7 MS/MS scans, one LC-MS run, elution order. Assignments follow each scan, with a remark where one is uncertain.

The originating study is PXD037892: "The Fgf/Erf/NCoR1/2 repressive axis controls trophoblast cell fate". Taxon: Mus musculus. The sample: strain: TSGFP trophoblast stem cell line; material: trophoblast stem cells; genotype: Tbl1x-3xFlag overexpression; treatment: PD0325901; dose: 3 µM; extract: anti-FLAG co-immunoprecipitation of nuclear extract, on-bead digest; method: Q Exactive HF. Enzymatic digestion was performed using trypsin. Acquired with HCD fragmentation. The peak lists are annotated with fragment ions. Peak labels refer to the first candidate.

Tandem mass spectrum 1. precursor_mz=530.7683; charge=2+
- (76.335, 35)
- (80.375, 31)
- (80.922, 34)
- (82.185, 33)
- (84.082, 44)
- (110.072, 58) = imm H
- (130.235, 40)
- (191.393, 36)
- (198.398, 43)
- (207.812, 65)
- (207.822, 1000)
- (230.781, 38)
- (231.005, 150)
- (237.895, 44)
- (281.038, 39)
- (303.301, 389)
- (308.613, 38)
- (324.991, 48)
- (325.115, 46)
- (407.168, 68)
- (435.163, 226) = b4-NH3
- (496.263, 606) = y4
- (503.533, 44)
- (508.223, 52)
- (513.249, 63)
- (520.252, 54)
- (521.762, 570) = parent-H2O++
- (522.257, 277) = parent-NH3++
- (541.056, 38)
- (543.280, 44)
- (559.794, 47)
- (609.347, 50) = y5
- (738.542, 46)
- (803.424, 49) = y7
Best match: QEGHLPHSR
Certainty: tentative
Neutral mass: 1059.522 Da

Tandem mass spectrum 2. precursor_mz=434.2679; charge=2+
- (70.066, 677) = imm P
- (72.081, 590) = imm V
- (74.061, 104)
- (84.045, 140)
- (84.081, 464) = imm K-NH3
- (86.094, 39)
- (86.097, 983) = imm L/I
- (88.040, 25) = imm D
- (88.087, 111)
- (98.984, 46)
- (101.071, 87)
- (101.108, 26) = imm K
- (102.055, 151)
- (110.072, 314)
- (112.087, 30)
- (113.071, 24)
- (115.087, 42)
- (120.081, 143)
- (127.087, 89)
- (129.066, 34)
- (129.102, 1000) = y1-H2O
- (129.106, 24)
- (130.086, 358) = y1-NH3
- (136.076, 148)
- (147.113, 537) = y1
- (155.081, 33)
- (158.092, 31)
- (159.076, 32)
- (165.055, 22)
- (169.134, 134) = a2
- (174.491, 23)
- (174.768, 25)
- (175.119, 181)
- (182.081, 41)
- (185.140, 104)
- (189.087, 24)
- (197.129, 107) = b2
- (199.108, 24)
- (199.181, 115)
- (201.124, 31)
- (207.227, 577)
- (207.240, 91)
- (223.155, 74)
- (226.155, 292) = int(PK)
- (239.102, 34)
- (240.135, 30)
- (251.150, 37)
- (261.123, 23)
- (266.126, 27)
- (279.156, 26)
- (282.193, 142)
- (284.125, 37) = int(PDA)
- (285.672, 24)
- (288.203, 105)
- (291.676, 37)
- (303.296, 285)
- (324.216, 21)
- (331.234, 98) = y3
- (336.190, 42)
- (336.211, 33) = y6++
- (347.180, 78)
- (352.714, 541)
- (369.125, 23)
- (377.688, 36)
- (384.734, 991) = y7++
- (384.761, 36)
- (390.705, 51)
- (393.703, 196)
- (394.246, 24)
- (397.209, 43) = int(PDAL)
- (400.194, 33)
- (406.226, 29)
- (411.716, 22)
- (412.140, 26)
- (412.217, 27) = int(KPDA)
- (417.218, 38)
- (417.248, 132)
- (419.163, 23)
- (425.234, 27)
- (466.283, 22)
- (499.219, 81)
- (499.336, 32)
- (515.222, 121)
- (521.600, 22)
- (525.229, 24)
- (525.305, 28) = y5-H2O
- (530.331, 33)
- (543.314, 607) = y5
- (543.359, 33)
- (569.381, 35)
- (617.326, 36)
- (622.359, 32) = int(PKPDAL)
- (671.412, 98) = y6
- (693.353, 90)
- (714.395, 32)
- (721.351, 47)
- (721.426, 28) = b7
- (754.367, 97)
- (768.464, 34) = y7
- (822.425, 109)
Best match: VPKPDALK
Certainty: tentative
Neutral mass: 866.521 Da

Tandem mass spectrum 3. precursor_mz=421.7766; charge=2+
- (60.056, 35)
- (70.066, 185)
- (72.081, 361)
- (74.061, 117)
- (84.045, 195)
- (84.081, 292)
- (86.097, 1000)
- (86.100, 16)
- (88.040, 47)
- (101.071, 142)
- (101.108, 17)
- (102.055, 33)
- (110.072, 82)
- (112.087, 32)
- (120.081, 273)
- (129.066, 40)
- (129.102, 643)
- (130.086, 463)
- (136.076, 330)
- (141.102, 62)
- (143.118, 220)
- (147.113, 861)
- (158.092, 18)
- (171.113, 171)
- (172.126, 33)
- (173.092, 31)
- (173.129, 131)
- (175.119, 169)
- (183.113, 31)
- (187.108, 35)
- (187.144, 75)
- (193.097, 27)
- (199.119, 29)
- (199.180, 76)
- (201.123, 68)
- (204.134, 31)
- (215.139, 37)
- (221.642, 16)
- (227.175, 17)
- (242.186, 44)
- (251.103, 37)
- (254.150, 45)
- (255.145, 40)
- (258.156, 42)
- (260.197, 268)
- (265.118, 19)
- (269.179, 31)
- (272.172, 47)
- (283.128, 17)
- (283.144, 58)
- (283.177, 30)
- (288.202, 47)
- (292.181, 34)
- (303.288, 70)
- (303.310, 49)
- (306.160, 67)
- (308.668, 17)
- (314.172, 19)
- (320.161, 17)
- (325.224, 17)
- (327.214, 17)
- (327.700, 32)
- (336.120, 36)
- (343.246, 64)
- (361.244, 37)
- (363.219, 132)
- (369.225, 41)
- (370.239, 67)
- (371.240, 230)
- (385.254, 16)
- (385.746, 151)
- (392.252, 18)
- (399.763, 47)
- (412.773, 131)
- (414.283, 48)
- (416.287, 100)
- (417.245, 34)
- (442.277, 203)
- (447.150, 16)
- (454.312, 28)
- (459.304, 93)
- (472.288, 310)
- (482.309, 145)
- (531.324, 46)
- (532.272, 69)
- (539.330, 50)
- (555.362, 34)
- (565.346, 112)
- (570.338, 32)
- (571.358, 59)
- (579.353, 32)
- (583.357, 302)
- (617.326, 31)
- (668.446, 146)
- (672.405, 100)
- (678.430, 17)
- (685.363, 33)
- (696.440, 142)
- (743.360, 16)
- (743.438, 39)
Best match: unknown
Neutral mass: 841.539 Da
Some peaks fit a peptide that may have been co-isolated: RTIAQDYGVLK, charge 3, m/z 421.91; its peaks: y1 147.113, b2 258.156, y2 260.197, b3 371.240, y4 416.287, b4 442.277, b5 570.338, y5 579.353, b6 685.363

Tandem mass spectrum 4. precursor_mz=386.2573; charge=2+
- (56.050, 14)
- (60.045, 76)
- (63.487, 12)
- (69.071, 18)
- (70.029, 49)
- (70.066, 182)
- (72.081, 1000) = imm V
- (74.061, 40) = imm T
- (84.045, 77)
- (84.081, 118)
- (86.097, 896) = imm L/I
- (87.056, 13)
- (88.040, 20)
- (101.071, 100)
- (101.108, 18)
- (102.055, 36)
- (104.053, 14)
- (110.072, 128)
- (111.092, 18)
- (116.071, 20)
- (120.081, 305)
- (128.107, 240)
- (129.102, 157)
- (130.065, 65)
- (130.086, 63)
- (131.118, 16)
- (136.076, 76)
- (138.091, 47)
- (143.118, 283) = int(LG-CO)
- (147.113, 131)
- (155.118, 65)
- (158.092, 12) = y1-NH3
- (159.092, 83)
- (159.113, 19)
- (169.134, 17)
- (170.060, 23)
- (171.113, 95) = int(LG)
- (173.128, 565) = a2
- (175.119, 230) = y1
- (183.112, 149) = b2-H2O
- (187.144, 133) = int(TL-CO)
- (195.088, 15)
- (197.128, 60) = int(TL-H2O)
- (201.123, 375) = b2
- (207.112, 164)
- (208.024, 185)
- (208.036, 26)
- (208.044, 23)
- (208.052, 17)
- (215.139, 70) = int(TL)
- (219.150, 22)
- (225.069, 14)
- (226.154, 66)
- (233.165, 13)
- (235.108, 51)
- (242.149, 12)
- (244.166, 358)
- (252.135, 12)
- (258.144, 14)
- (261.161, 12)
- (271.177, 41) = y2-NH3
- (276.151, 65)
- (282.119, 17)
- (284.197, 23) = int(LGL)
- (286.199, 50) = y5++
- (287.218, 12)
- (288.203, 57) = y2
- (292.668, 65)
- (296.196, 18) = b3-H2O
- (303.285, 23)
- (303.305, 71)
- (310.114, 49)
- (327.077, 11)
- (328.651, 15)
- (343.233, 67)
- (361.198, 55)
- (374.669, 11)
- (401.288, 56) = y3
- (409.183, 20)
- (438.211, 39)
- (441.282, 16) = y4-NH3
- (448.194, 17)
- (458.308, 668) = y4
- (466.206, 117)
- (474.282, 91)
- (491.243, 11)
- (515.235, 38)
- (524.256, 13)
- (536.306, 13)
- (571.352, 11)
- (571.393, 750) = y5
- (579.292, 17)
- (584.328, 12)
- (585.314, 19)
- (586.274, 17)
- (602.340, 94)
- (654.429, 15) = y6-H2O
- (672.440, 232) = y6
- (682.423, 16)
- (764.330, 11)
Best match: VTLGLIR
Certainty: fairly confident
Formula: C35H66N10O9
Protein: Exosome complex component RRP40 (Exosc3, Q7TQK4)
Taxon: Mus musculus
Neutral mass: 770.500 Da
Stretches of unproven order: none

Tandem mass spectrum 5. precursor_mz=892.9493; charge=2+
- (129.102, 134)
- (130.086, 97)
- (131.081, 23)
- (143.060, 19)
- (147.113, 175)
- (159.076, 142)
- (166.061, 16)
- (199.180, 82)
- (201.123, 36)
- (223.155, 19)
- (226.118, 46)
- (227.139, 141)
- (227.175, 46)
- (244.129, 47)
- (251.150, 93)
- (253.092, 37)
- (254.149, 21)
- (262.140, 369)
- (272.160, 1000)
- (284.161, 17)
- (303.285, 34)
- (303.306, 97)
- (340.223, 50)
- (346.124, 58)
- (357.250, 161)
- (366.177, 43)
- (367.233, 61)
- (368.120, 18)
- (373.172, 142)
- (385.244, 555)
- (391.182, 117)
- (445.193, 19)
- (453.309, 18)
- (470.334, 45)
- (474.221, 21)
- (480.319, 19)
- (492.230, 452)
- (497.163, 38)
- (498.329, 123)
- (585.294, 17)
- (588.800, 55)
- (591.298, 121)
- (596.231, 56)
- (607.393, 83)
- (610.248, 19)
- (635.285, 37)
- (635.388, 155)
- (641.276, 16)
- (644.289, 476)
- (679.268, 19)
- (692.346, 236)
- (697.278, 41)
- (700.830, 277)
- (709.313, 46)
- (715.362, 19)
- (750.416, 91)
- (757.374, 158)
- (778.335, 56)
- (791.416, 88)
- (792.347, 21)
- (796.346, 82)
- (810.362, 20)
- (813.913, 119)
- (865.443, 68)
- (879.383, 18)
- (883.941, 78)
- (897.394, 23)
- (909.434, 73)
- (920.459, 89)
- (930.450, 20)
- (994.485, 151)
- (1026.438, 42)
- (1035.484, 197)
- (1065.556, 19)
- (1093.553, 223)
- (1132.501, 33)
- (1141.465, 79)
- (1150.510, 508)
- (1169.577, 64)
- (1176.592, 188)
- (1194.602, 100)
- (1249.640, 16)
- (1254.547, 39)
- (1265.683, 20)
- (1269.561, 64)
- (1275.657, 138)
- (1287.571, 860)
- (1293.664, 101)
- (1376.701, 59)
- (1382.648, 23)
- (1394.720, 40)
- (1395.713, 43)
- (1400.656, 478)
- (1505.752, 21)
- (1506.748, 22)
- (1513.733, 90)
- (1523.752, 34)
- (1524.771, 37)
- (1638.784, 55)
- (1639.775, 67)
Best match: no reliable match
Neutral mass: 1783.884 Da

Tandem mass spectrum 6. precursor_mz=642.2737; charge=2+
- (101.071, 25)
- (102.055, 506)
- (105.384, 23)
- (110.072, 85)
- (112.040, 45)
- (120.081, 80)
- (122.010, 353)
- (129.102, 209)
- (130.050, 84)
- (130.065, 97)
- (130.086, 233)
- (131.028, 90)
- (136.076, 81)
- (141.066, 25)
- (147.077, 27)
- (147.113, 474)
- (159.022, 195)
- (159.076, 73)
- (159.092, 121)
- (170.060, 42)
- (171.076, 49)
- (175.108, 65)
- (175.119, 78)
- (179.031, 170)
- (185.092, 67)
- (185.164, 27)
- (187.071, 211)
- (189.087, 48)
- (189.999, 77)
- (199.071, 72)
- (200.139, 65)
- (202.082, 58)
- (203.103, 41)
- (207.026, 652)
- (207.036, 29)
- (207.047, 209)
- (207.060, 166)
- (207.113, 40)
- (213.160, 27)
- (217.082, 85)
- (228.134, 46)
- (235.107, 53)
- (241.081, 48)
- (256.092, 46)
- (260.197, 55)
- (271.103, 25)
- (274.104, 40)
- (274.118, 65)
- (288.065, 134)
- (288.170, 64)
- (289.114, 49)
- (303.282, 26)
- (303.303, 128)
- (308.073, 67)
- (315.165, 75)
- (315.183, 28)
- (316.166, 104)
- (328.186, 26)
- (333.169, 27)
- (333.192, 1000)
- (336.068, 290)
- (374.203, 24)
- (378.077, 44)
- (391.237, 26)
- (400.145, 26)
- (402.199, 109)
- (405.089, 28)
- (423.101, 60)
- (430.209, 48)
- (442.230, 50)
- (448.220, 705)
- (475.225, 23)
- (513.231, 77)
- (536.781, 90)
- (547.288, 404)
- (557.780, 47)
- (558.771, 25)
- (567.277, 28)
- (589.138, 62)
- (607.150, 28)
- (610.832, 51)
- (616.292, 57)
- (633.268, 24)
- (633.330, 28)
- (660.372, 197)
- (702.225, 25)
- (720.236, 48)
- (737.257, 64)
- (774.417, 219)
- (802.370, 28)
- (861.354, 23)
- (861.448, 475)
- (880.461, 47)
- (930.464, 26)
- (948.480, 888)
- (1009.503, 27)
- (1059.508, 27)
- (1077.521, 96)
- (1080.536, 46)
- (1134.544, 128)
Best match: unassigned
Neutral mass: 1282.533 Da

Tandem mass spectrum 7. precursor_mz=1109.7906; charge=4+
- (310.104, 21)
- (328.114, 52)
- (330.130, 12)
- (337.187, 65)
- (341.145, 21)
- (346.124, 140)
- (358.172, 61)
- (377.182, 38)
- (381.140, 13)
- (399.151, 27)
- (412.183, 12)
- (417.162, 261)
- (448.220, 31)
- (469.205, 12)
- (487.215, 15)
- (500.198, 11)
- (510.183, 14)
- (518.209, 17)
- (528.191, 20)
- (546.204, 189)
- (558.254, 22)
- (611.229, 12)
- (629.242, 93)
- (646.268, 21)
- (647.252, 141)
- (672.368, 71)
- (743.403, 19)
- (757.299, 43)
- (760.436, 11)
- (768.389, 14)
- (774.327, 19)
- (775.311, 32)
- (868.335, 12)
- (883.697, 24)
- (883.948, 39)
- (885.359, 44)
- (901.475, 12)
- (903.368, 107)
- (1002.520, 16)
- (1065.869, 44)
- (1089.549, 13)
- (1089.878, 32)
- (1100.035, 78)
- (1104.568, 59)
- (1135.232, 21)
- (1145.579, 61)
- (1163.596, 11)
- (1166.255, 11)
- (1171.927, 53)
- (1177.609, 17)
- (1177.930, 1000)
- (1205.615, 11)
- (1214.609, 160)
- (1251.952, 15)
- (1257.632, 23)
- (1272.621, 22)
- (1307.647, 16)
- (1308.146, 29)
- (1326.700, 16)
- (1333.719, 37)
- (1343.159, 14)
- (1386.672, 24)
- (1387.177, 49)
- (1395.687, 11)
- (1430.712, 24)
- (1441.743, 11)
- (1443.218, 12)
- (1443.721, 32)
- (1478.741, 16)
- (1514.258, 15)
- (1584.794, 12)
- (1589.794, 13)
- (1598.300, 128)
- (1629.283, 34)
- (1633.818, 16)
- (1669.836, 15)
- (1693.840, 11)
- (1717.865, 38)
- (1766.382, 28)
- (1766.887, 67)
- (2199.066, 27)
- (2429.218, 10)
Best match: unassigned
Neutral mass: 4435.133 Da